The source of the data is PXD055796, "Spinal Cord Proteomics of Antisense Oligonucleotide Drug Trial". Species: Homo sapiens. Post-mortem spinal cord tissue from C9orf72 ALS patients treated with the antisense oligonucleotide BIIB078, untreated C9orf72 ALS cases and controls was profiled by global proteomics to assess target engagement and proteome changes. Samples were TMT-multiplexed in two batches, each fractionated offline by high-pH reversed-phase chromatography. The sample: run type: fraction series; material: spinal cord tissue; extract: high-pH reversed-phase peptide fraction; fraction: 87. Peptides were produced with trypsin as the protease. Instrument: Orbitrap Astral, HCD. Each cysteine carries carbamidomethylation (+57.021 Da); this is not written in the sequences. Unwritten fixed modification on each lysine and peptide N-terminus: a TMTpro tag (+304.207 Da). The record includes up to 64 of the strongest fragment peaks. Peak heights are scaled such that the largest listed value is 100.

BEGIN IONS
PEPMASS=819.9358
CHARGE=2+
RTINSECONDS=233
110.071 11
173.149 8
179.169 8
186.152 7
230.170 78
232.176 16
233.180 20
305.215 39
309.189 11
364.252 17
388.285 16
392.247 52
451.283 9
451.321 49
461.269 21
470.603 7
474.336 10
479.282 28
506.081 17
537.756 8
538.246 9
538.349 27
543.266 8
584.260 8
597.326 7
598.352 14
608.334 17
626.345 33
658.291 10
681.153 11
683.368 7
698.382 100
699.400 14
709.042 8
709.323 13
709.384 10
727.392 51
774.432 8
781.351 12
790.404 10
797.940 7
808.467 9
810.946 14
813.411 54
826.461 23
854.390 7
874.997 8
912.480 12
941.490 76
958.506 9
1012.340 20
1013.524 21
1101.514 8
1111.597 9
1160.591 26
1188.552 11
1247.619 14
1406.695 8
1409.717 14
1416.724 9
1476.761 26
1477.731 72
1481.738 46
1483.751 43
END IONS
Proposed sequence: SSFTVDCSK
Assignment confidence: confident
Other candidates: none
Precursor mass error: -0.6 ppm | Explained intensity: 54% | Backbone bonds with an ion: 8 of 8 | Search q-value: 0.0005 | Measured neutral mass: 1637.857 Da
Matched peaks: whole tag 305.215 | a1 364.252 | b1 392.247 | a2 451.283 | y1 451.321 | b2-H2O 461.269 | b2 479.282 | y2 538.349 | a3 598.352 | b3-H2O 608.334 | b3 626.345 | y3 698.382 | a4 699.400 | b4-H2O 709.384 | b4 727.392 | y4 813.411 | b5 826.461 | y5 912.480 | b6 941.490 | y6 1013.524 | b7 1101.514 | y7 1160.591 | b8 1188.552 | y8 1247.619